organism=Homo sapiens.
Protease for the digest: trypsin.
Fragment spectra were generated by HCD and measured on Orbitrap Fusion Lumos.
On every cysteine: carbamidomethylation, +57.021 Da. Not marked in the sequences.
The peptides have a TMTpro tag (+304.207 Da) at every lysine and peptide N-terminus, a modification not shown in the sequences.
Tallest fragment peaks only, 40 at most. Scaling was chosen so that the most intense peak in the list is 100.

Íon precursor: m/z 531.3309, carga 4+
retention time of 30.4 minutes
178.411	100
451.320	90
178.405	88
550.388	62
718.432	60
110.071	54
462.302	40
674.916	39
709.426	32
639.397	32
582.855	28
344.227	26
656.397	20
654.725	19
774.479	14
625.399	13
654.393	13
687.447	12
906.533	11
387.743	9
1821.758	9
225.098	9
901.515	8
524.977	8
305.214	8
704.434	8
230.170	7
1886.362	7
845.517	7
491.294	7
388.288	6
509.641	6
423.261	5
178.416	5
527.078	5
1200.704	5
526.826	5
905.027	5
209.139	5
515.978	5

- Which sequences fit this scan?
  WKPGSLASHVK
Probability correct: 0.99
Also possible: none in contention

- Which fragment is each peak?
    451.320 y1
  550.388 y2
  687.447 y3
  344.227 y3++
  774.479 y4
  387.743 y4++
  845.517 y5
  423.261 y5++
  491.294 b1
  462.302 b2++
  582.855 b5++
  639.397 b6++
  674.916 b7++
  718.432 b8++
  524.977 b9+++
  709.426 b8-H2O++
  526.826 prec-H2O++++
  527.078 prec-NH3++++
  225.098 int SH
  110.071 imm H
  305.214 tag ion

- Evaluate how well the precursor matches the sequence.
  Expected m/z 531.3293; deviation +3.0 ppm.

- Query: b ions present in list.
  b1, b2, b5, b6, b7, b8 and b9.

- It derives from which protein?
  Cyclin-dependent kinase 1 (CDK1, P06493), residues 244 to 254.

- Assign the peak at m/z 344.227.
  The peak at m/z 344.227 comes from y3++, that is, the last 3 residues (HVK), charge 2+.